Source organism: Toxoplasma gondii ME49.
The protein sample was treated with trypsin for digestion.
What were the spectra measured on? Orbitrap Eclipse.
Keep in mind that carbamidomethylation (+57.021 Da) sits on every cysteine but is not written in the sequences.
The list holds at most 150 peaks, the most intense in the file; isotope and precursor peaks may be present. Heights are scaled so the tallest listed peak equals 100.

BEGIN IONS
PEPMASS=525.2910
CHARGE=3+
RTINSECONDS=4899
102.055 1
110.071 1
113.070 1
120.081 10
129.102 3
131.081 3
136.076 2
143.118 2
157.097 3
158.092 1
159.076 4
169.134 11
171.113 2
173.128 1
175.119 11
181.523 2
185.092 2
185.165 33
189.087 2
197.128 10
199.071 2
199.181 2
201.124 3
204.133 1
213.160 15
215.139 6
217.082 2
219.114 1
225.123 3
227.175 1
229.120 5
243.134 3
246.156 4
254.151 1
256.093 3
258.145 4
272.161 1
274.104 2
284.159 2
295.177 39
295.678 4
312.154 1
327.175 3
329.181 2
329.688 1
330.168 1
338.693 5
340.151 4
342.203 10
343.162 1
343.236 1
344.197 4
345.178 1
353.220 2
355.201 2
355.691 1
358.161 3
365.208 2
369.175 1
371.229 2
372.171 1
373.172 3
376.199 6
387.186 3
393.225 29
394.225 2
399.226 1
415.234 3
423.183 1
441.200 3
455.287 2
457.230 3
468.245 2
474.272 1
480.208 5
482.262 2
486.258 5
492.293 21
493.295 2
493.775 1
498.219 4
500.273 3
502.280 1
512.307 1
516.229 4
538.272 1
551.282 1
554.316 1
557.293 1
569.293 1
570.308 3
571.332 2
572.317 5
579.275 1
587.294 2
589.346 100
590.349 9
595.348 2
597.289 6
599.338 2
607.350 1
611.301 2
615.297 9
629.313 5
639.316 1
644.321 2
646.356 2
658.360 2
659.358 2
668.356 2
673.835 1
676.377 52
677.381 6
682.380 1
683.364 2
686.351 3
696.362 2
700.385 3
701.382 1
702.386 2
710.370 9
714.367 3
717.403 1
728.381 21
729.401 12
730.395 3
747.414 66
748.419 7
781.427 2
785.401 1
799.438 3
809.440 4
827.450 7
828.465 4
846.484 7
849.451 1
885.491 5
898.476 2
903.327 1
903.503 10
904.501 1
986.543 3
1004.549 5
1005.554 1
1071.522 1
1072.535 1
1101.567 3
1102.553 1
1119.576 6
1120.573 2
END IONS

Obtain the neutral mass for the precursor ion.
M = (m/z − 1.00728) × 3 = 1572.851 Da.

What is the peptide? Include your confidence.
LVELDTGVASPVFAR (prob. 0.99)

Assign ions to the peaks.
m/z 102.06: imm E
m/z 120.08: imm F
m/z 129.10: internal GV-CO
m/z 131.08: internal TG-CO
m/z 143.12: internal VA-CO
m/z 157.10: internal GV
m/z 158.09: y1-NH3
m/z 159.08: internal TG
m/z 169.13: internal PV-CO
m/z 171.11: internal VA
m/z 175.12: y1
m/z 185.09: internal SP
m/z 185.17: a2
m/z 189.09: internal DT-CO
m/z 197.13: internal PV
m/z 199.07: internal DT-H2O
m/z 201.12: internal VE-CO
m/z 213.16: b2
m/z 215.14: internal EL-CO
m/z 217.08: internal DT
m/z 219.11: internal FA
m/z 225.12: internal EL-H2O
m/z 229.12: internal VE
m/z 243.13: internal EL
m/z 246.16: y2
m/z 256.09: internal DTG-H2O
m/z 258.15: internal TGV
m/z 274.10: internal DTG
m/z 284.16: internal SPV
m/z 295.18: y5++
m/z 295.68: y5++ isotope
m/z 312.15: internal LDT-H2O
m/z 329.18: internal TGVA
m/z 329.69: y6-H2O++
m/z 330.17: internal LDT
m/z 338.69: y6++
m/z 340.15: internal ELD-H2O
m/z 342.20: b3
m/z 344.20: internal PVF
m/z 355.20: internal VASP
m/z 358.16: internal ELD
m/z 365.21: y7-H2O++
m/z 373.17: internal DTGV
m/z 376.20: y3-NH3
m/z 387.19: internal LDTG
m/z 393.23: y3
m/z 394.23: y3 isotope
m/z 415.23: y8-NH3++
m/z 455.29: b4
m/z 457.23: internal VELD
m/z 492.29: y4
m/z 493.30: y4 isotope
m/z 493.78: y10-H2O++
m/z 551.28: y11-H2O++
m/z 570.31: b5
m/z 572.32: y5-NH3
m/z 589.35: y5
m/z 590.35: y5 isotope
m/z 658.36: y6-H2O
m/z 659.36: y6-H2O isotope
m/z 676.38: y6
m/z 677.38: y6 isotope
m/z 700.39: a7
m/z 701.38: a7 isotope
m/z 710.37: b7-H2O
m/z 728.38: b7
m/z 729.40: y7-H2O
m/z 730.40: y7-NH3
m/z 747.41: y7
m/z 748.42: y7 isotope
m/z 809.44: b8-H2O
m/z 827.45: b8
m/z 828.47: y8-H2O
m/z 846.48: y8
m/z 885.49: y9-H2O
m/z 903.50: y9
m/z 904.50: y9 isotope
m/z 986.54: y10-H2O
m/z 1004.55: y10
m/z 1005.55: y10 isotope
m/z 1101.57: y11-H2O
m/z 1102.55: y11-NH3
m/z 1119.58: y11
m/z 1120.57: y11 isotope

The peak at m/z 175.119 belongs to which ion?
Identity of m/z 175.119: y1 - the last residue (R), charge 1+.